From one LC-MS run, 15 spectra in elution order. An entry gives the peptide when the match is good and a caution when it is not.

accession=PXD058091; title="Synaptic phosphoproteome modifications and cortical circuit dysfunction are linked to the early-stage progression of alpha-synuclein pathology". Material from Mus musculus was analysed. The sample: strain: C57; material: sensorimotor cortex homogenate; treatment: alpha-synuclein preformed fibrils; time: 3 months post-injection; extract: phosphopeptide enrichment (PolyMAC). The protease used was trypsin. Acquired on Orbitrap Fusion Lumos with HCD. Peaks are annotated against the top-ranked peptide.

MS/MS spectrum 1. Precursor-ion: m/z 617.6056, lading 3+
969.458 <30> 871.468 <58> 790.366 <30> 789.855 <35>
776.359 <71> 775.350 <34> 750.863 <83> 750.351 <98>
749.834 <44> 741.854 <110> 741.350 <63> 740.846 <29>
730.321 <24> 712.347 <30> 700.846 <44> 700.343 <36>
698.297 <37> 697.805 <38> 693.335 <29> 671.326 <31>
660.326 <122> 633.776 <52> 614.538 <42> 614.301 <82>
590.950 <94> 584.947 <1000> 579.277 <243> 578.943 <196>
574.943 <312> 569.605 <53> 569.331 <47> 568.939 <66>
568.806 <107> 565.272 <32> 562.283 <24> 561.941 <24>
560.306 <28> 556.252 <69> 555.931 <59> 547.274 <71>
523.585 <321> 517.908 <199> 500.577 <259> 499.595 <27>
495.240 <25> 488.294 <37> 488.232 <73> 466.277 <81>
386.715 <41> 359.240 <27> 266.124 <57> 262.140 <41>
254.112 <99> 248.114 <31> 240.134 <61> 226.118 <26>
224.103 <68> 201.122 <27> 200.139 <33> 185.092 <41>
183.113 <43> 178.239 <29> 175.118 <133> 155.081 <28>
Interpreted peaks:
175.118,y_1
359.240,y_3
660.326,y_6
775.350,y_7
750.351,y_13(2+)
500.577,y_13(3+)
185.092,b_2
693.335,y_12-17(2+)
741.350,y_13-18(2+)
741.854,y_13-17(2+)
254.112,b_3-98
697.805,b_13-98(2+)
789.855,b_15-98(2+)
584.947,parent-98(3+)
Potential peptides:
1) SPS[Phospho]PGRREEDGDELAR [0.80]
2) S[Phospho]PSPGRREEDGDELAR [0.05]
The peaks do not settle the modification site.
Source protein: Oxygen-dependent coproporphyrinogen-III oxidase, mitochondrial (Cpox, P36552); Organism: Mus musculus; Observed mass: 1849.795 Da

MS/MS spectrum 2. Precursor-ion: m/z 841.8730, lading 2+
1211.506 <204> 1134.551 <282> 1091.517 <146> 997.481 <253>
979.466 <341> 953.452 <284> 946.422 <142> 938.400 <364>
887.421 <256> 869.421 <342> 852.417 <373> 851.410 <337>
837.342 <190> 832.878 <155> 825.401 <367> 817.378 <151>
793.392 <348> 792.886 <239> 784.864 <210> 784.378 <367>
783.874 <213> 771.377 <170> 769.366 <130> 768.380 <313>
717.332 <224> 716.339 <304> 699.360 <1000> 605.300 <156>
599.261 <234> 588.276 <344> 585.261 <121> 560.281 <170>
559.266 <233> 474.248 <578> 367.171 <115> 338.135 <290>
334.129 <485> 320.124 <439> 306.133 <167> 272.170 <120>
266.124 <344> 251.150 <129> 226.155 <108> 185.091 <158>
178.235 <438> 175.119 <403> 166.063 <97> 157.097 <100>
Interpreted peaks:
175.119,y_1
474.248,y_4
699.360,y_6
338.135,b_3
588.276,b_5
716.339,b_6
817.378,b_7
768.380,y_7-98
869.421,y_8-98
997.481,y_9-98
1134.551,y_10-98
320.124,b_3-18
560.281,a_5
792.886,parent-98(2+)
367.171,int(HQT)
793.392,parent-98(2+) M+1
Potential peptides:
1) SSYLHQTS[Phospho]PQPAMR [0.98]
Molecular formula: C68H108N21O25PS; Monoisotopic mass: 1681.7284 Da; Precursor mass error: +1.8 ppm; Bond coverage: 7 of 13; Source protein: Serine/threonine-protein kinase PAK 5 (Pak5, Q8C015); Organism: Mus musculus; Observed mass: 1681.731 Da

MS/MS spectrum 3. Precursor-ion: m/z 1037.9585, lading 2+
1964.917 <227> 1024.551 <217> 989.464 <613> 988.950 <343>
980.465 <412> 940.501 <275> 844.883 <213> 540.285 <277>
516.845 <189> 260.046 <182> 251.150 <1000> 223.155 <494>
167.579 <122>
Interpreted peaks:
540.285,y_5
251.150,b_2
844.883,b_16-98(2+)
223.155,a_2
988.950,parent-98(2+)
Potential peptides:
1) HLSSTS[Phospho]DDEPLSSVNHAAK [0.15]
2) HLS[Phospho]STSDDEPLSSVNHAAK [0.10]
3) HLSS[Phospho]TSDDEPLSSVNHAAK [0.10]
4) HLSSTSDDEPLS[Phospho]SVNHAAK [0.10]
The peaks do not settle the modification site.
Observed mass: 2073.902 Da

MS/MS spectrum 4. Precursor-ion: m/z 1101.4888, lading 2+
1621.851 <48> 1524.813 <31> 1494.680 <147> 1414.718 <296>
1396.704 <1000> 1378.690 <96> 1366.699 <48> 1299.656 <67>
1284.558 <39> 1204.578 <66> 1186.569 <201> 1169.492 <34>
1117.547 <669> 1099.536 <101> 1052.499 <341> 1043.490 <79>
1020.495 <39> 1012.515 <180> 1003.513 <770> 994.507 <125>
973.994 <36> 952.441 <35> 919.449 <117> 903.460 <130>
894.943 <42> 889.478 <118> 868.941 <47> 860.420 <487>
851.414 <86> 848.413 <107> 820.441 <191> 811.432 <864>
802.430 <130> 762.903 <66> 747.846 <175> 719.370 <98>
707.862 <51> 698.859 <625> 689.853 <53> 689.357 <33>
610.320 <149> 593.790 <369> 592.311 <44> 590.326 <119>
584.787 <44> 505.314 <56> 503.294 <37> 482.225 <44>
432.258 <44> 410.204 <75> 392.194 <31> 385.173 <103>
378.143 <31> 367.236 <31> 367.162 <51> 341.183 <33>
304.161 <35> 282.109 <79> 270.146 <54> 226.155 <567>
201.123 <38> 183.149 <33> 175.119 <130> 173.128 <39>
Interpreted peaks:
175.119,y_1
304.161,y_2
432.258,y_3
503.294,y_4
590.326,y_5
719.370,y_6
848.413,y_7
919.449,y_8
1020.495,y_9
1117.547,y_10
1284.558,y_11
1494.680,y_13
747.846,y_13(2+)
860.420,y_15(2+)
201.123,b_2
1099.536,y_10-18
1186.569,y_11-98
593.790,y_11-98(2+)
1299.656,y_12-98
1396.704,y_13-98
698.859,y_13-98(2+)
1524.813,y_14-98
762.903,y_14-98(2+)
1621.851,y_15-98
811.432,y_15-98(2+)
851.414,y_15-18(2+)
868.941,y_16-98(2+)
952.441,y_17-98(2+)
270.146,b_3-98
385.173,b_4-98
482.225,b_5-98
610.320,b_6-98
173.128,a_2
1052.499,parent-98(2+)
226.155,int(PK)
341.183,int(DPK)
378.143,int(PLS[Phospho])
Potential peptides:
1) SLS[Phospho]DPKPLS[Phospho]PTAEESAKER [0.95]
Molecular formula: C86H146N24O39P2; Monoisotopic mass: 2200.9654 Da; Precursor mass error: -1.1 ppm; Bond coverage: 14 of 18; Source protein: Protein bassoon (Bsn, O88737); Organism: Mus musculus; Observed mass: 2200.963 Da

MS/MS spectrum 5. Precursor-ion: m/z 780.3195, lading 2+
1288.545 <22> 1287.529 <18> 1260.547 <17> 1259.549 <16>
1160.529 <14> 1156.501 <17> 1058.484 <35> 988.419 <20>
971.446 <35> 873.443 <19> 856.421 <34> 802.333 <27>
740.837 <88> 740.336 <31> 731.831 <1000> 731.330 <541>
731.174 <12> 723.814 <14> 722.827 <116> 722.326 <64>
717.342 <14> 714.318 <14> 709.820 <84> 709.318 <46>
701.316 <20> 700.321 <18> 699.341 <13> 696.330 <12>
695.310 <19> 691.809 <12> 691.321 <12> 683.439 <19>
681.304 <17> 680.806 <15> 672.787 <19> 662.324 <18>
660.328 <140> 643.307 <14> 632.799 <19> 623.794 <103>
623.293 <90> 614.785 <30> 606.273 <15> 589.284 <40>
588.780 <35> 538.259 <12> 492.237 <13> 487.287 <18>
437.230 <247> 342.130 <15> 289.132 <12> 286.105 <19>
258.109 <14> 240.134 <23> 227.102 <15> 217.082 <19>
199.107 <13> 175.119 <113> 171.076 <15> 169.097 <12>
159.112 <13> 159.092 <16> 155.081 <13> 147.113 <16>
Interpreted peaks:
175.119,y_1
492.237,y_3
660.328,y_5
873.443,y_7
437.230,y_7(2+)
538.259,y_9(2+)
588.780,y_10(2+)
217.082,b_2
289.132,y_2-17
643.307,y_5-17
856.421,y_7-17
971.446,y_8-17
1058.484,y_9-17
623.293,y_11-98(2+)
680.806,y_12-98(2+)
286.105,b_3-98
802.333,b_8-98
1156.501,b_11-98
731.330,parent-98(2+)
169.097,int(PA)
159.092,imm(W)
589.284,y_10(2+) M+1
623.794,y_11-98(2+) M+1
681.304,y_12-98(2+) M+1
Potential peptides:
1) TDS[Phospho]TSDGRPAWMR [0.98]
Molecular formula: C60H95N20O25PS; Monoisotopic mass: 1558.6236 Da; Precursor mass error: +0.6 ppm; Bond coverage: 7 of 12; Source protein: Cytoplasmic dynein 1 heavy chain 1 (Dync1h1, Q9JHU4); Organism: Mus musculus; Observed mass: 1558.624 Da

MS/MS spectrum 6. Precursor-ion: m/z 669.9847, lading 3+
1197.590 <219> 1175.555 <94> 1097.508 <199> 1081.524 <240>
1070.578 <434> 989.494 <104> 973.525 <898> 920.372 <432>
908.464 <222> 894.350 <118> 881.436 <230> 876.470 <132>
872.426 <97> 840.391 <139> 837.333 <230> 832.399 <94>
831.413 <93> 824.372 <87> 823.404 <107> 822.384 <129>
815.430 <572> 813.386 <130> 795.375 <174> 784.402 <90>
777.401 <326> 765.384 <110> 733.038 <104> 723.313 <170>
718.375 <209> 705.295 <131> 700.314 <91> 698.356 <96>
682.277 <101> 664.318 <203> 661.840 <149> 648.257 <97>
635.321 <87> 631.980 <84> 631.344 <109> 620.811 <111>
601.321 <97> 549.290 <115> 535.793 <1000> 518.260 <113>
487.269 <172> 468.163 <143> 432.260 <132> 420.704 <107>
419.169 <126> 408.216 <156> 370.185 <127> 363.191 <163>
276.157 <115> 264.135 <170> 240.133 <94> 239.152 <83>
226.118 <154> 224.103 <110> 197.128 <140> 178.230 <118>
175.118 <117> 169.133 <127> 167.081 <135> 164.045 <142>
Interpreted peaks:
276.157,y_2
363.191,y_3
549.290,y_5
664.318,y_6
777.401,y_7
876.470,y_8
973.525,y_9
487.269,y_9(2+)
1070.578,y_10
535.793,y_10(2+)
468.163,b_4
837.333,b_8
419.169,b_8(2+)
370.185,b_4-98
648.257,b_6-18
920.372,b_9-18
420.704,b_9-98(2+)
169.133,int(PV-28)
197.128,int(PV)
Potential peptides:
1) SGRS[Phospho]PTGNTPPVIDSVSEK [0.75]
2) S[Phospho]GRSPTGNTPPVIDSVSEK [0.25]
The peaks do not settle the modification site.
Source protein: Adenomatous polyposis coli protein (Apc, Q61315); Organism: Mus musculus; Observed mass: 2006.932 Da

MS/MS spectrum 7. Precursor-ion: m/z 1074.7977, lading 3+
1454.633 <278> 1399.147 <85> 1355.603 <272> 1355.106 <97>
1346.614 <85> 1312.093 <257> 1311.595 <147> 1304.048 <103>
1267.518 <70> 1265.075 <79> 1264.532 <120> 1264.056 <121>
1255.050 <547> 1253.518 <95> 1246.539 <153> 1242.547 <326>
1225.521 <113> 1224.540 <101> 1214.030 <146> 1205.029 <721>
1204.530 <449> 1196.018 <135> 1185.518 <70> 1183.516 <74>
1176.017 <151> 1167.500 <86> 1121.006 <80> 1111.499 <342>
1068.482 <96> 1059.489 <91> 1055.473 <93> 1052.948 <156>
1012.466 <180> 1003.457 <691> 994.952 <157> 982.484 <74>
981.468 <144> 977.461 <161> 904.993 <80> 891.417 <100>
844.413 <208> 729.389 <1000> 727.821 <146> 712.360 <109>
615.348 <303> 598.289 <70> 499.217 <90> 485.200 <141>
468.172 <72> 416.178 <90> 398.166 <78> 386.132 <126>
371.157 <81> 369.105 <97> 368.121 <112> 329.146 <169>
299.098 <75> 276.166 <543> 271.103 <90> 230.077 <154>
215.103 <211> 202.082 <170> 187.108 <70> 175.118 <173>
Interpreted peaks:
175.118,y_1
276.166,y_2
615.348,y_5
729.389,y_6
844.413,y_7
981.468,y_8
1242.547,y_10
1454.633,y_12
727.821,y_12(2+)
1253.518,y_21(2+)
1304.048,y_22(2+)
215.103,b_2
329.146,b_3
416.178,b_4
712.360,y_6-17
1224.540,y_10-18
1225.521,y_10-17
1003.457,y_17-98(2+)
1111.499,y_19-98(2+)
1176.017,y_20-98(2+)
1204.530,y_21-98(2+)
1255.050,y_22-98(2+)
1311.595,y_23-98(2+)
1355.106,y_24-98(2+)
398.166,b_4-18
485.200,b_5-18
598.289,b_6-18
187.108,a_2
202.082,int(NS)
230.077,int(DN)
1205.029,y_21-98(2+) M+1
1312.093,y_23-98(2+) M+1
1355.603,y_24-98(2+) M+1
Potential peptides:
1) VDNSSLTGESEPQTRS[Phospho]PDC[Carbamidomethyl]THDNPLETR [0.85]
2) VDNSSLTGES[Phospho]EPQTRSPDC[Carbamidomethyl]THDNPLETR [0.10]
The peaks do not settle the modification site.
Molecular formula: C125H201N40O56PS; Monoisotopic mass: 3221.3568 Da; Precursor mass error: +4.5 ppm; Bond coverage: 13 of 27; Source protein: Sodium/potassium-transporting ATPase subunit alpha-3 (Atp1a3, Q6PIC6); Organism: Mus musculus; Observed mass: 3221.371 Da

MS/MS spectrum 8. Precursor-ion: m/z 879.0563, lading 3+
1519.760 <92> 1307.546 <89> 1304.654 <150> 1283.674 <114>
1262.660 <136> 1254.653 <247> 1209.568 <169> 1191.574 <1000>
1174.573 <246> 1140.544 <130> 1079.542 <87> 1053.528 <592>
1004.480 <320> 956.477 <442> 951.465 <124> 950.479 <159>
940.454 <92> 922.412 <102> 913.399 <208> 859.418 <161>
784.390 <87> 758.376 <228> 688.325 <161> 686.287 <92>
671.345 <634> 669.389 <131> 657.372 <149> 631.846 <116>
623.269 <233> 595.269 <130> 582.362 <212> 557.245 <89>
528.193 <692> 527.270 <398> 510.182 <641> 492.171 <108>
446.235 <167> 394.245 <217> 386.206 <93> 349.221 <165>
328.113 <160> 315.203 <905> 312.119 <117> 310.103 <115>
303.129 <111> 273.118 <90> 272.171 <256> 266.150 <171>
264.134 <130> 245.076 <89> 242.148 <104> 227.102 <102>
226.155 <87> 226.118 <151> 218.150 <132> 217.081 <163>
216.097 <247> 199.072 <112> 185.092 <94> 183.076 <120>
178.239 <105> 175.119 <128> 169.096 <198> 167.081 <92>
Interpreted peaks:
175.119,y_1
272.171,y_2
446.235,y_4
671.345,y_6
758.376,y_7
859.418,y_8
956.477,y_9
1053.528,y_10
527.270,y_10(2+)
1307.546,y_12
183.076,b_2
312.119,b_3
528.193,b_5
510.182,b_5-18
623.269,b_6-18
167.081,int(SP-18)
185.092,int(SP)
199.072,int(DT-18)
216.097,int(SQ)
217.081,int(DT)
226.118,int(PQ)
242.148,int(QL)
245.076,int(ED)
273.118,int(SNA)
303.129,int(SSQ)
Potential peptides:
1) [Gln->pyro-Glu]-QAEDTISNASSQLS[Phospho]SPPTSPQSSPR [0.50]
2) [Gln->pyro-Glu]-QAEDTISNASSQLSS[Phospho]PPTSPQSSPR [0.40]
3) [Gln->pyro-Glu]-QAEDTISNASS[Phospho]QLSSPPTSPQSSPR [0.05]
The peaks do not settle the modification site.
Source protein: Rap guanine nucleotide exchange factor 2 (Rapgef2, Q8CHG7); Organism: Mus musculus; Observed mass: 2634.147 Da

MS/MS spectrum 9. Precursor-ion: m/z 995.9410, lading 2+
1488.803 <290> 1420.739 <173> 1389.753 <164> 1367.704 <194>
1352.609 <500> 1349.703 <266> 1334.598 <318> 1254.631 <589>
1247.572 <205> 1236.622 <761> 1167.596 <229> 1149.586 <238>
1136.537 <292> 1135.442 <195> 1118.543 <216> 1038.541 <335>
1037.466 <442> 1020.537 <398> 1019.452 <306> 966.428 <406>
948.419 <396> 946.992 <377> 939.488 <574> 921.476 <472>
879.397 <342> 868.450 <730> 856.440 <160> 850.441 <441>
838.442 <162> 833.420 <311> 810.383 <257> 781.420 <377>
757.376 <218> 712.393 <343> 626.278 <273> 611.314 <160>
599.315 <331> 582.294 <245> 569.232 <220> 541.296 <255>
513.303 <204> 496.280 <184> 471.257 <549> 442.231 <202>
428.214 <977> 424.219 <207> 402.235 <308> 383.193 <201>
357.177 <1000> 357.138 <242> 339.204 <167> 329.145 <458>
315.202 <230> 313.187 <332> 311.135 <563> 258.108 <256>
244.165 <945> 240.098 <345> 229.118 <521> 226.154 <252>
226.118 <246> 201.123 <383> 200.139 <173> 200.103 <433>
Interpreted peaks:
244.165,y_2
315.202,y_3
402.235,y_4
569.232,y_5
1135.442,y_10
229.118,b_2
357.177,b_3
428.214,b_4
541.296,b_5
757.376,b_7
856.440,b_8
226.154,y_2-18
471.257,y_5-98
599.315,y_6-98
712.393,y_7-98
879.397,y_8-98
966.428,y_9-98
1037.466,y_10-98
1136.537,y_11-98
1352.609,y_13-98
201.123,a_2
513.303,a_5
200.103,int(QA)
240.098,int(EQ-18)
258.108,int(EQ)
311.135,int(EQA-18)
313.187,int(QAL)
329.145,int(EQA)
442.231,int(EQAL)
Potential peptides:
1) VEQALSEVASS[Phospho]LQS[Phospho]SAPK [0.85]
2) VEQALSEVASS[Phospho]LQSS[Phospho]APK [0.05]
3) VEQALSEVAS[Phospho]SLQS[Phospho]SAPK [0.05]
The peaks do not settle the modification site.
Molecular formula: C77H133N21O36P2; Monoisotopic mass: 1989.8697 Da; Precursor mass error: -1.1 ppm; Bond coverage: 10 of 17; Source protein: Tetratricopeptide repeat protein 7B (Ttc7b, E9Q6P5); Organism: Mus musculus; Observed mass: 1989.867 Da

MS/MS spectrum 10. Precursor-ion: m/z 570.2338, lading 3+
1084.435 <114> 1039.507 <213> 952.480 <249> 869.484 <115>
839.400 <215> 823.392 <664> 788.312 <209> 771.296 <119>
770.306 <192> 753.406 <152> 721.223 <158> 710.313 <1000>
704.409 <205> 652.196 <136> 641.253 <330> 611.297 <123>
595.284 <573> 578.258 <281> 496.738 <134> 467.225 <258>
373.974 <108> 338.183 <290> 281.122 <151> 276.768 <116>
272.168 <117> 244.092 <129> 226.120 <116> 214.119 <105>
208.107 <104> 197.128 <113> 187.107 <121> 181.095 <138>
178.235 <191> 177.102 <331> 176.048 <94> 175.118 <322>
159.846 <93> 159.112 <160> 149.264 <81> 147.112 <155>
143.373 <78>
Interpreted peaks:
175.118,y_1
338.183,y_2
467.225,y_3
595.284,y_4
710.313,y_5
823.392,y_6
652.196,b_6
578.258,y_4-17
641.253,b_7-98
721.223,b_7-18
788.312,b_8-98
244.092,int(DQ)
Potential peptides:
1) GSES[Phospho]PNSFLDQEYR [0.85]
2) GS[Phospho]ESPNSFLDQEYR [0.10]
The peaks do not settle the modification site.
Molecular formula: C69H102N19O30P; Monoisotopic mass: 1707.6778 Da; Precursor mass error: +1.1 ppm; Bond coverage: 7 of 13; Source protein: Connector enhancer of kinase suppressor of ras 2 (Cnksr2, Q80YA9); Organism: Mus musculus; Observed mass: 1707.680 Da

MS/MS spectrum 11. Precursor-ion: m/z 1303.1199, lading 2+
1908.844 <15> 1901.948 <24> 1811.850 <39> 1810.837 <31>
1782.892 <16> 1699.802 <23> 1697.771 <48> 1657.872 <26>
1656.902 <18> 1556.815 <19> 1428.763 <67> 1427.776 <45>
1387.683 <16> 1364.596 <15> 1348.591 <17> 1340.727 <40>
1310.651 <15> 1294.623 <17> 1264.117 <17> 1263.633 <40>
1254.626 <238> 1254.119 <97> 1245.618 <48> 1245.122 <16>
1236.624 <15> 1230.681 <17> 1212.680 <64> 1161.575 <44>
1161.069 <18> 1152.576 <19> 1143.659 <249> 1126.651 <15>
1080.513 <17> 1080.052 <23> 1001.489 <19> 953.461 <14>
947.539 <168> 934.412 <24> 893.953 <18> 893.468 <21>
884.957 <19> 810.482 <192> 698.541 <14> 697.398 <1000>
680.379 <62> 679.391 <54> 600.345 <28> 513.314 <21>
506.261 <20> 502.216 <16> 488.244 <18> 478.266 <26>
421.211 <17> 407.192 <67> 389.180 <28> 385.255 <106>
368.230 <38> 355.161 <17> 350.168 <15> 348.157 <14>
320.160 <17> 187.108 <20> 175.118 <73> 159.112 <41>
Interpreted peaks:
175.118,y_1
385.255,y_3
513.314,y_4
600.345,y_5
697.398,y_6
810.482,y_7
947.539,y_8
1143.659,y_10
1310.651,y_11
187.108,b_2
350.168,b_3
407.192,b_4
506.261,b_5
1908.844,b_17
368.230,y_3-17
679.391,y_6-18
1212.680,y_11-98
1427.776,y_13-98
893.468,y_16-98(2+)
1161.069,y_21-98(2+)
389.180,b_4-18
934.412,b_9-18
1364.596,b_13-98
1697.771,b_16-98
159.112,a_2
478.266,a_5
1254.119,parent-98(2+)
320.160,int(VYG)
421.211,int(YGVT)
1161.575,y_21-98(2+) M+1
1254.626,parent-98(2+) M+1
Potential peptides:
1) SVYGVTDETQSQS[Phospho]PVHIPSQPIR [0.90]
Molecular formula: C109H174N31O41P; Monoisotopic mass: 2604.2221 Da; Precursor mass error: +1.2 ppm; Bond coverage: 13 of 22; Source protein: Regulator of G-protein signaling 6 (Rgs6, Q9Z2H2); Organism: Mus musculus; Observed mass: 2604.225 Da

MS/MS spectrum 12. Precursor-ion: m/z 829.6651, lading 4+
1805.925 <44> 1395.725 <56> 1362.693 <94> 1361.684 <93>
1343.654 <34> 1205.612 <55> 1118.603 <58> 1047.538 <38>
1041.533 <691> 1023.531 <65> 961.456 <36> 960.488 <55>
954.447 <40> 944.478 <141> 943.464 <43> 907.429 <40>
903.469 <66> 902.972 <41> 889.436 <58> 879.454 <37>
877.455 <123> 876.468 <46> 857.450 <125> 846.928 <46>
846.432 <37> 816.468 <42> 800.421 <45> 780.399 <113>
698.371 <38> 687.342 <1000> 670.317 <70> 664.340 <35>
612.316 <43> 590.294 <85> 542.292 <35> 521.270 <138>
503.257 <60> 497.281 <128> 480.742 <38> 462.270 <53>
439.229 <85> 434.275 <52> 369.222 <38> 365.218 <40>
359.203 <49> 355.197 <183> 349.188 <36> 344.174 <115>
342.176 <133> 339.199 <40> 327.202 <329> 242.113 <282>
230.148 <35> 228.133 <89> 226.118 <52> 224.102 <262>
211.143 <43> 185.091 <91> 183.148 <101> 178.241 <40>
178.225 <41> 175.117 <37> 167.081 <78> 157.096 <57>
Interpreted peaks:
175.117,y_1
359.203,y_3
503.257,y_5
590.294,y_6
687.342,y_7
344.174,y_7(2+)
800.421,y_8
857.450,y_9
944.478,y_10
1041.533,y_11
521.270,y_11(2+)
1395.725,y_15
698.371,y_15(2+)
954.447,y_30(3+)
228.133,b_2
342.176,b_3
542.292,b_5
1047.538,b_10
1118.603,b_11
1205.612,b_12
670.317,y_7-17
1023.531,y_11-18
780.399,b_8-17
1361.684,b_14-98
960.488,b_20-98(2+)
157.096,int(SP-28)
167.081,int(SP-18)
183.148,int(LP-28)
185.091,int(SP)
211.143,int(LP)
224.102,int(PSG-18)
242.113,int(PSG)
349.188,int(PPPG)
355.197,int(GLPS)
365.218,int(PPGL)
462.270,int(PPPGL)
1362.693,b_14-98 M+1
Potential peptides:
1) LNNLSPASHLASSS[Phospho]PPPGLPSGLPSGLPSGSPSR [0.75]
2) LNNLSPASHLASS[Phospho]SPPPGLPSGLPSGLPSGSPSR [0.20]
The peaks do not settle the modification site.
Source protein: SRC kinase signaling inhibitor 1 (Srcin1, Q9QWI6); Organism: Mus musculus; Observed mass: 3314.631 Da

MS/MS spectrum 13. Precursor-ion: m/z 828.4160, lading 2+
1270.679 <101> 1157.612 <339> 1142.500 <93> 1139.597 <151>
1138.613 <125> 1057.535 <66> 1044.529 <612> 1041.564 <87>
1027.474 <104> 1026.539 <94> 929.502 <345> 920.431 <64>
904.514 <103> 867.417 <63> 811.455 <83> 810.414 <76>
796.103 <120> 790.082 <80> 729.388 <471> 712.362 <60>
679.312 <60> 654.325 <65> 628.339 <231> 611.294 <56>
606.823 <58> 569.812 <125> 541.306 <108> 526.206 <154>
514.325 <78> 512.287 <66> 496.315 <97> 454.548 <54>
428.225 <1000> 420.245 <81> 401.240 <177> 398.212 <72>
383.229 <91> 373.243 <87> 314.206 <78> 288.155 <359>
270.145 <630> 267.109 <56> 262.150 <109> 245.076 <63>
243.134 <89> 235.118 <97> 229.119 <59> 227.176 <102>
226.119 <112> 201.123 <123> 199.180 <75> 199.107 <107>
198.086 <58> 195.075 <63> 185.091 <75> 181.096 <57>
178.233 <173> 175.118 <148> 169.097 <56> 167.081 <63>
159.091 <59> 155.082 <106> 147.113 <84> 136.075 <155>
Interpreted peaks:
175.118,y_1
262.150,y_2
526.206,y_4
1027.474,y_9
1142.500,y_10
288.155,b_3
401.240,b_4
514.325,b_5
428.225,y_4-98
541.306,y_5-98
628.339,y_6-98
729.388,y_7-98
929.502,y_9-98
1044.529,y_10-98
1157.612,y_11-98
1270.679,y_12-98
270.145,b_3-18
383.229,b_4-18
496.315,b_5-18
811.455,b_8-18
373.243,a_4
199.180,int(LL-28)
201.123,int(SL)
227.176,int(LL)
229.119,int(LD)
314.206,int(SLL)
Potential peptides:
1) SSLLLDTVTSIPS[Phospho]SR [0.80]
2) SSLLLDTVTSIPSS[Phospho]R [0.15]
The peaks do not settle the modification site.
Source protein: Microtubule-associated protein 1A (Map1a, Q9QYR6); Organism: Mus musculus; Observed mass: 1654.817 Da

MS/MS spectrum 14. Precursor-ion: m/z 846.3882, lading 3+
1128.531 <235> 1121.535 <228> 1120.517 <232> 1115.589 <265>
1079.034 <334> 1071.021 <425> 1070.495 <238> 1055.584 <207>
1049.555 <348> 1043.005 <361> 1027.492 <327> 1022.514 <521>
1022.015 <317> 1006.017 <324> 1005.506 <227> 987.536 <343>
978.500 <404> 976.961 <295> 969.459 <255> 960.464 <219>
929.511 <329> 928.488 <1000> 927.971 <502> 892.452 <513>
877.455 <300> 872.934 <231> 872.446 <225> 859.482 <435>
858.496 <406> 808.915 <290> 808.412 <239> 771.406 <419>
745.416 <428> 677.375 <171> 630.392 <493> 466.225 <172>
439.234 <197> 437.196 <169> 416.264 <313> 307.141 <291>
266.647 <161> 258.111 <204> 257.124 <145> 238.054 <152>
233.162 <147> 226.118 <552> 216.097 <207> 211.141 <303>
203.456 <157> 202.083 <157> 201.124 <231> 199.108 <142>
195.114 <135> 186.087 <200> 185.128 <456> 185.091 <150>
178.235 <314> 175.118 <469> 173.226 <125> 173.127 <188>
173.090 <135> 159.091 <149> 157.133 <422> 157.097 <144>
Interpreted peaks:
175.118,y_1
416.264,y_4
630.392,y_6
745.416,y_7
858.496,y_8
987.536,y_9
1115.589,y_10
185.128,b_2
808.412,y_15-98(2+)
976.961,y_18-98(2+)
1027.492,y_19-98(2+)
1071.021,y_20-98(2+)
157.133,a_2
808.915,y_15-98(2+) M+1
Potential peptides:
1) LANSTAS[Phospho]VSRGS[Phospho]MQELDTLAGLR [0.55]
2) LANSTAS[Phospho]VS[Phospho]RGSMQELDTLAGLR [0.25]
3) LANST[Phospho]ASVSRGS[Phospho]MQELDTLAGLR [0.05]
The peaks do not settle the modification site.
Source protein: A-type voltage-gated potassium channel KCND1 (Kcnd1, Q03719); Organism: Mus musculus; Observed mass: 2536.143 Da

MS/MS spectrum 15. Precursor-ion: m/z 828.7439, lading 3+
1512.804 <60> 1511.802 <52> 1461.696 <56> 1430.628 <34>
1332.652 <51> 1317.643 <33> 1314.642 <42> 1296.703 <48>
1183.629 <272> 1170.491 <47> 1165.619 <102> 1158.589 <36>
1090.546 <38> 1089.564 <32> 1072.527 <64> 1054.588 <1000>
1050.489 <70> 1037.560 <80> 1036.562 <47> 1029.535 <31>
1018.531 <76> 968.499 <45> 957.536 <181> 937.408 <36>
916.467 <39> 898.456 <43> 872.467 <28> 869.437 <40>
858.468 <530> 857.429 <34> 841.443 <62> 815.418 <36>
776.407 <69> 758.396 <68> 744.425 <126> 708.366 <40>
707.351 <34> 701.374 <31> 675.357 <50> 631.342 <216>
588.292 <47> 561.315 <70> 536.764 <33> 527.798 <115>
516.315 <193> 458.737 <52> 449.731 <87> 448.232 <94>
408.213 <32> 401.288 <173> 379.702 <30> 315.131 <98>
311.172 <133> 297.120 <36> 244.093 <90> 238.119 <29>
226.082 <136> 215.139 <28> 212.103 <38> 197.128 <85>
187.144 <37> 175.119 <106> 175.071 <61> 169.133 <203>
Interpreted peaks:
175.119,y_1
401.288,y_3
516.315,y_4
631.342,y_5
744.425,y_6
858.468,y_7
957.536,y_8
1054.588,y_9
527.798,y_9(2+)
1183.629,y_10
1296.703,y_11
1511.802,y_13
1036.562,y_18(2+)
175.071,b_2
1430.628,b_13
841.443,y_7-17
1037.560,y_9-17
1165.619,y_10-18
872.467,y_15-18(2+)
244.093,b_3-98
315.131,b_4-98
1170.491,b_11-18
1332.652,b_13-98
169.133,int(PV-28)
187.144,int(TI-28)
197.128,int(PV)
212.103,int(PN)
215.139,int(TI)
311.172,int(PNV)
448.232,int(PNVH)
561.315,int(PNVHI)
675.357,int(PNVHIN)
1512.804,y_13 M+1
Potential peptides:
1) SSS[Phospho]APNVHINTIEPVNIDDLIR [0.90]
2) SS[Phospho]SAPNVHINTIEPVNIDDLIR [0.05]
The peaks do not settle the modification site.
Molecular formula: C103H171N30O39P; Monoisotopic mass: 2483.2057 Da; Precursor mass error: +1.7 ppm; Bond coverage: 13 of 21; Source protein: Serine/threonine-protein kinase B-raf (Braf, P28028); Organism: Mus musculus; Observed mass: 2483.210 Da